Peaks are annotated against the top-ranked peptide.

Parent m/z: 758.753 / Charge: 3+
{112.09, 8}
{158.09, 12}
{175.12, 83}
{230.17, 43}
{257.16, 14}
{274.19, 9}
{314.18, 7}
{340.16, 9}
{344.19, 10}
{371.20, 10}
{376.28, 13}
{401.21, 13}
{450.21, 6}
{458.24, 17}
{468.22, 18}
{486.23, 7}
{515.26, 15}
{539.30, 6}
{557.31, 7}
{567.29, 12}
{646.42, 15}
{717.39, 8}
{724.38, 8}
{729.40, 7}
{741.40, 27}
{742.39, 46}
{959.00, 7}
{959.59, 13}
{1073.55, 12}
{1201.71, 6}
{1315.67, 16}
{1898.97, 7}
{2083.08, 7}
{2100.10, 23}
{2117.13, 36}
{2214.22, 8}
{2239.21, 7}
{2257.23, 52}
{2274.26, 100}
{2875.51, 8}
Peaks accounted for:
376.28 → y1+
646.42 → y3+
959.59 → y6+
1201.71 → y8+
1073.55 → b7+
1315.67 → b9+
1898.97 → b14+
2274.26 → prec+
112.09 → immonium R-NH3
230.17 → intact tag
Ranking:
1) (+229.16)-SNRDELELELAENRK(+229.16): 0.90
Mods: a TMT 6/10/11-plex tag on the N-terminus and a TMT 6/10/11-plex tag on K15
Formula: C90[13C]8H166N26[15N]2O33
Matched intensity: 32%
Backbone bonds with an ion: 4 of 14
Stretches of unproven order: S1-E7, L8-E9, L10-E12, N13-R14

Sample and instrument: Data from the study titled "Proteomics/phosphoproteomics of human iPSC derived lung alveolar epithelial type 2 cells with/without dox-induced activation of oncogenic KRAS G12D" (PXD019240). The specimen is from Homo sapiens. Sample conditions: strain: iPSC line with NKX2-1 GFP and SFTPC tdTomato reporters; material: iPSC-derived alveolar epithelial type 2 cells; genotype: doxycycline-inducible KRAS G12D in AAVS1; extract: whole proteome; tmt mix: doxycycline vs vehicle. Protease: trypsin. Instrument used: Q Exactive HF-X. The software merged each recognised isotope cluster into one peak at charge 1.